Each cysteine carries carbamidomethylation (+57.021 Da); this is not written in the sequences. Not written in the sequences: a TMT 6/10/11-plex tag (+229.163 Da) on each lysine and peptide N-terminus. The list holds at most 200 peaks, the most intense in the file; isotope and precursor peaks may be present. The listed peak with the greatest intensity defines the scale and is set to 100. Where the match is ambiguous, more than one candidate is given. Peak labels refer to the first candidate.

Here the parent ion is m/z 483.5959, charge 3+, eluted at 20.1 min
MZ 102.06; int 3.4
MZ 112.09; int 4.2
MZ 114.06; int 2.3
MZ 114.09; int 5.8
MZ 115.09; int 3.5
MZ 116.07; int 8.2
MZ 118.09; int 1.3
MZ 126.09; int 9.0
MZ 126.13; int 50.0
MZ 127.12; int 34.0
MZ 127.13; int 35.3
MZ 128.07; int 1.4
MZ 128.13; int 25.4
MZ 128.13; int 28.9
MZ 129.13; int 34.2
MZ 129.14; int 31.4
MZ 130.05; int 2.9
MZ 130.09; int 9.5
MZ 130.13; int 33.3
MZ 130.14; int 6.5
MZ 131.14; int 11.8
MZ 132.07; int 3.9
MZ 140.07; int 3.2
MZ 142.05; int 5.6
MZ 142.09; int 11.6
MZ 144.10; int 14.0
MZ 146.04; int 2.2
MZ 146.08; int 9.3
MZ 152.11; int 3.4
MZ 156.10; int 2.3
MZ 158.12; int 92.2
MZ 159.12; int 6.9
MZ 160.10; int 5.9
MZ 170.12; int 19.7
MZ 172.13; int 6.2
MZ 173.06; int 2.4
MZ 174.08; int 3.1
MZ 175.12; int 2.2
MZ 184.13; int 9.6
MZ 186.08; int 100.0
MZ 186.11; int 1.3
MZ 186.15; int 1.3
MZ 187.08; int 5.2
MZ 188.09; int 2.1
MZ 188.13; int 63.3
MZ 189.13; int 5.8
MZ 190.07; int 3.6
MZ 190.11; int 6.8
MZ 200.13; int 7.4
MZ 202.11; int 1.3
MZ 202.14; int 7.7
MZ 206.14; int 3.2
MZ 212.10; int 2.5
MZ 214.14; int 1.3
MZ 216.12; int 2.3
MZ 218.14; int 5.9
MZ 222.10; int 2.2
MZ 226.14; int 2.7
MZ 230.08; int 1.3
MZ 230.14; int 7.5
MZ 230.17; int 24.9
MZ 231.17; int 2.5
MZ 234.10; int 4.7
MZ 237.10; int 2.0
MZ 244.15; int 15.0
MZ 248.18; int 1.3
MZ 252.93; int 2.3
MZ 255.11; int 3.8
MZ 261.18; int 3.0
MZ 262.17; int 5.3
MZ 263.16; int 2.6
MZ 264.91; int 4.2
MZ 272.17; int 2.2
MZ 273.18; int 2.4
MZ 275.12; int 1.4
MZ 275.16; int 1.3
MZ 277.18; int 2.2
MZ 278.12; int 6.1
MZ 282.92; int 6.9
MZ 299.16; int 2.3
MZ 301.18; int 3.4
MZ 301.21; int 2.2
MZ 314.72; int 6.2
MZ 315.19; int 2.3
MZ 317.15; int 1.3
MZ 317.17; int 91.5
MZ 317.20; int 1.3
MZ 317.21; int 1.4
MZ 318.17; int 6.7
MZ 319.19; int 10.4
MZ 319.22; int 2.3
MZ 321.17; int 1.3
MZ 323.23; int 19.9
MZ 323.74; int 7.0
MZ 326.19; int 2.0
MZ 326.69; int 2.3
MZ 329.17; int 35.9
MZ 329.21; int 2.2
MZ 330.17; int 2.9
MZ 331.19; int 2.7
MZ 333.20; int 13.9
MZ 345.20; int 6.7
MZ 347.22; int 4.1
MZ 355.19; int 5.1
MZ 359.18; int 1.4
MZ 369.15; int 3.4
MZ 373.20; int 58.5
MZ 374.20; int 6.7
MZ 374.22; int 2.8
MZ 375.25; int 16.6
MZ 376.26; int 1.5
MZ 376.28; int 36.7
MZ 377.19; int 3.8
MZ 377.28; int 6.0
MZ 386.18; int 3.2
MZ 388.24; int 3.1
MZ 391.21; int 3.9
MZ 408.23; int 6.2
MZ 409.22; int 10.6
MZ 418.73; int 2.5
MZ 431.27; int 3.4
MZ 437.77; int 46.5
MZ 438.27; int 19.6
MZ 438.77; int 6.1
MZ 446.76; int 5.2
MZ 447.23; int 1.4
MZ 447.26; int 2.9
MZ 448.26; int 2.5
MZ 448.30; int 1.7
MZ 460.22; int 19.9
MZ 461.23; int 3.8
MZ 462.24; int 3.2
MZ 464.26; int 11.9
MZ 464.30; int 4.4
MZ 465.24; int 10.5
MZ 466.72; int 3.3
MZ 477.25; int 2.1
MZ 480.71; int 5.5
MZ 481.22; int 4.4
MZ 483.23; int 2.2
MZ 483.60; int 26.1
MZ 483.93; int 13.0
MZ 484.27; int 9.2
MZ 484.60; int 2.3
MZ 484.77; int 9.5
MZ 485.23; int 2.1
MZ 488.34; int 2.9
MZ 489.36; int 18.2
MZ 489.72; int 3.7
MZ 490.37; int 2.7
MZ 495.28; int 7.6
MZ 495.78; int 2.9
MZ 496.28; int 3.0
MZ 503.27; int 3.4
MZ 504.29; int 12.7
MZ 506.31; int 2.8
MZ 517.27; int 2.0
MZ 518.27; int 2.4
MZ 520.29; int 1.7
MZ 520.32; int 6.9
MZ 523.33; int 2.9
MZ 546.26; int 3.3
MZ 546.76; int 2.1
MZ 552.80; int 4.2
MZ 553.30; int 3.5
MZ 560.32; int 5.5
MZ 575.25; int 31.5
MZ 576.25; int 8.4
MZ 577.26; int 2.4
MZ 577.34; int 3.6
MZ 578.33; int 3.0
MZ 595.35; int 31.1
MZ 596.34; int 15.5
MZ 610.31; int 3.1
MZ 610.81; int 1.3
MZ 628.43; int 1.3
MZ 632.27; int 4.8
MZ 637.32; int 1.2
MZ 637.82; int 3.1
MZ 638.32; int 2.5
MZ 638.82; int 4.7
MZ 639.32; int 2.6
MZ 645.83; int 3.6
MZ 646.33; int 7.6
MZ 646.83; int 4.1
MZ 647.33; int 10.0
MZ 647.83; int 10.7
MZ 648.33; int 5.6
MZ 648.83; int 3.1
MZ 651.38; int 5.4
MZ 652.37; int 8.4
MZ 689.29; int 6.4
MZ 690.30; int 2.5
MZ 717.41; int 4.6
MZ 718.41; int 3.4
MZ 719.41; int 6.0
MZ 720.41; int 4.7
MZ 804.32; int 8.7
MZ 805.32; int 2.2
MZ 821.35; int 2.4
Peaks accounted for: 376.28 is y1 +K, 489.36 is y2 +I, 323.23 is y3++ +R, 437.77 is y6++ +GGD, 495.28 is y7++ +D, 552.80 is y8++ +D, 345.20 is b1 +D, 460.22 is b2 +D, 575.25 is b3 +D, 632.27 is b4 +G, 689.29 is b5 +G, 804.32 is b6 +D, 480.71 is b7++ +R, 628.43 is y3-NH3, 314.72 is y3-NH3++, 317.20 is a1, 483.60 is parent+++, 112.09 is imm. R-NH3, 230.17 is cleaved tag, 126.13 is tag reporter, 127.12 is tag reporter, 127.13 is tag reporter, 128.13 is tag reporter, 128.13 is tag reporter, 129.13 is tag reporter, 129.14 is tag reporter, 130.13 is tag reporter, 130.14 is tag reporter, 131.14 is tag reporter, 231.17 is cleaved tag 13C, 323.74 is y3++ 13C, 377.28 is y1 13C, 438.27 is y6++ 13C, 438.77 is y6++ 13C2, 461.23 is b2 13C, 481.22 is b7++ 13C, 483.93 is parent+++ 13C, 484.27 is parent+++ 13C2, 484.60 is parent+++ 13C3, 490.37 is y2 13C, 495.78 is y7++ 13C, 496.28 is y7++ 13C2, 553.30 is y8++ 13C, 576.25 is b3 13C, 577.26 is b3 13C2, 690.30 is b5 13C, 805.32 is b6 13C
Assignment: DDDGGDRIK
Match probability: 0.99
PTMs: only the fixed ones; Molecular formula: C54[13C]8H103N15[15N]2O22; Calculated mass: 1447.7673 Da; Error: -1.0 ppm; Bond coverage: 8 of 8; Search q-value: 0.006; Protein: Titin (Ttn, A2ASS6); Precursor neutral mass: 1447.766 Da; Residues the ladder does not order: none

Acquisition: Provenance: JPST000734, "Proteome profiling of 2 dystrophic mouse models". The origin of the sample is Mus musculus. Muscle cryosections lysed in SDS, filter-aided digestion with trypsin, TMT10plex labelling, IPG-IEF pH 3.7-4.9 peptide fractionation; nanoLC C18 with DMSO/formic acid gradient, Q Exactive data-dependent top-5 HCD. Recorded for this sample: strain: C57BL/6 background; material: tibialis anterior muscle; health: mixed: healthy and Duchenne muscular dystrophy models; time: 16 weeks of age; multiplexed genotypes: wild type, mdx, mdx52 (3 mice each); fraction: IEF fraction 19. Digestion enzyme: trypsin. Which instrument and fragmentation? Q Exactive and HCD.